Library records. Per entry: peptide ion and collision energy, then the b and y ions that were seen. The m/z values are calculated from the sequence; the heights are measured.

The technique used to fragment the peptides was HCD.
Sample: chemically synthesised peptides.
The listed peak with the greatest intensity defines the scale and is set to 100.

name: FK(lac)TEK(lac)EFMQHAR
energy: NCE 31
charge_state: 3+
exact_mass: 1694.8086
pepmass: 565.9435
mz: [175.119, 192.111, 225.123, 246.156, 256.140, 321.661, 348.192, 383.215, 395.195, 449.239, 454.224, 459.716, 511.274, 527.758, 559.774, 578.282, 624.296, 642.314, 657.308, 674.819, 761.356, 774.877, 778.398, 789.382, 907.441, 918.425, 1118.541, 1247.584, 1313.608, 1348.631]
intensity: [83, 12, 1, 40, 13, 7, 53, 66, 34, 27, 12, 4, 77, 5, 33, 9, 28, 56, 5, 64, 7, 28, 3, 100, 20, 36, 27, 7, 1, 4]
assignment: ["y1", "y3^2", "b3^2", "y2", "y4^2", "y5^2", "b2", "y3", "y6^2", "b3", "b6^2", "y7^2", "y4", "b7^2", "y8^2", "b4", "y9^2", "y5", "b9^2", "y10^2", "b11^2", "y11^2", "b5", "y6", "b6", "y7", "y8", "y9", "b9", "y10"]

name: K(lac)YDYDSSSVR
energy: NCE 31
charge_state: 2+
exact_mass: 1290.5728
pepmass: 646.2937
mz: [175.119, 274.187, 361.219, 364.187, 448.251, 466.188, 479.214, 535.283, 559.238, 650.310, 757.304, 813.374, 928.401, 1091.464]
intensity: [54, 3, 7, 13, 8, 2, 30, 29, 3, 22, 2, 48, 100, 39]
assignment: ["y1", "y2", "y3", "b2", "y4", "b7^2", "b3", "y5", "b9^2", "y6", "b5", "y7", "y8", "y9"]

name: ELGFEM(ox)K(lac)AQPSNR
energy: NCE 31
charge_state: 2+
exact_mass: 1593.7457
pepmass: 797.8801
mz: [175.119, 243.134, 289.162, 300.155, 376.194, 447.224, 473.247, 510.251, 574.772, 601.305, 610.287, 648.306, 672.342, 723.302, 733.359, 872.458, 923.418, 1019.494, 1122.514, 1148.536, 1295.605, 1352.626]
intensity: [28, 12, 4, 10, 12, 1, 100, 2, 5, 33, 1, 2, 38, 6, 4, 21, 5, 6, 2, 5, 3, 3]
assignment: ["y1", "b2", "y2", "b3", "y3", "b4", "y4", "y8^2", "y9^2", "y5", "b10^2", "y10^2", "y6", "b6", "y12^2", "y7", "b7", "y8", "b9", "y9", "y10", "y11"]

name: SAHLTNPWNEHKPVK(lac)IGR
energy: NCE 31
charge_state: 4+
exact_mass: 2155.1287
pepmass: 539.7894
mz: [159.076, 175.119, 232.140, 273.174, 296.135, 312.659, 322.708, 345.224, 361.185, 371.235, 409.219, 454.225, 503.811, 510.267, 511.246, 511.616, 545.341, 549.630, 568.333, 624.310, 625.354, 644.297, 644.409, 661.346, 666.694, 718.394, 721.363, 741.462, 756.871, 766.920, 869.557, 931.008]
intensity: [8, 46, 12, 9, 38, 13, 2, 30, 22, 26, 27, 2, 22, 36, 16, 5, 15, 8, 4, 50, 100, 1, 3, 24, 11, 19, 24, 78, 4, 36, 19, 2]
assignment: ["b2", "y1", "y2", "y4^2", "b3", "b6^2", "y5^2", "y3", "b7^2", "y6^2", "b4", "b8^2", "y8^2", "b5", "b9^2", "y12^3", "y4", "y13^3", "y9^2", "b6", "y10^2", "b11^2", "y5", "b17^3", "y16^3", "y11^2", "b7", "y6", "b13^2", "y12^2", "y7", "y15^2"]

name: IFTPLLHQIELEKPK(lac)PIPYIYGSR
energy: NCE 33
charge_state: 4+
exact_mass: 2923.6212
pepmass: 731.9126
mz: [175.119, 261.160, 319.172, 362.207, 428.222, 482.236, 595.320, 681.874, 745.922, 747.407, 758.383, 855.148, 855.436, 888.830, 931.507, 968.520, 988.049, 1052.078, 1065.573, 1120.607, 1165.662, 1177.149, 1265.689, 1282.218, 1362.742]
intensity: [22, 60, 9, 9, 15, 20, 21, 22, 9, 14, 18, 20, 100, 23, 11, 5, 10, 16, 89, 28, 8, 5, 6, 5, 57]
assignment: ["y1", "b2", "y3", "b3", "y7^2", "y4", "y5", "y11^2", "y12^2", "y18^3", "y6", "y21^3", "y7", "y22^3", "y15^2", "y8", "y16^2", "y17^2", "y9", "y18^2", "b19^2", "y19^2", "y10", "y21^2", "y11"]

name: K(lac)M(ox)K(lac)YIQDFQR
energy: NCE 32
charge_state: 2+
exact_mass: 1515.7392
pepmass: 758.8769
mz: [175.119, 303.178, 348.159, 450.246, 534.258, 548.275, 565.273, 585.301, 671.821, 693.331, 711.338, 806.416, 824.422, 969.479, 1169.595, 1316.630]
intensity: [85, 28, 42, 38, 3, 33, 19, 2, 2, 79, 27, 65, 1, 100, 99, 10]
assignment: ["y1", "y2", "b2", "y3", "b7^2", "b3", "y4", "y8^2", "b9^2", "y5", "b4", "y6", "b5", "y7", "y8", "y9"]

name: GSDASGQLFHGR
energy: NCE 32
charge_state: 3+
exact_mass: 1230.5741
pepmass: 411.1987
mz: [145.061, 175.119, 185.103, 232.140, 258.638, 260.088, 315.180, 331.125, 369.199, 379.209, 407.720, 451.236, 475.178, 486.754, 516.268, 544.268, 603.237, 629.352, 757.410, 814.432, 901.464]
intensity: [60, 28, 8, 38, 6, 20, 11, 5, 55, 6, 31, 67, 1, 33, 100, 33, 1, 57, 9, 22, 12]
assignment: ["b2", "y1", "y3^2", "y2", "y4^2", "b3", "y5^2", "b4", "y3", "y6^2", "y7^2", "y8^2", "b6", "y9^2", "y4", "y10^2", "b7", "y5", "y6", "y7", "y8"]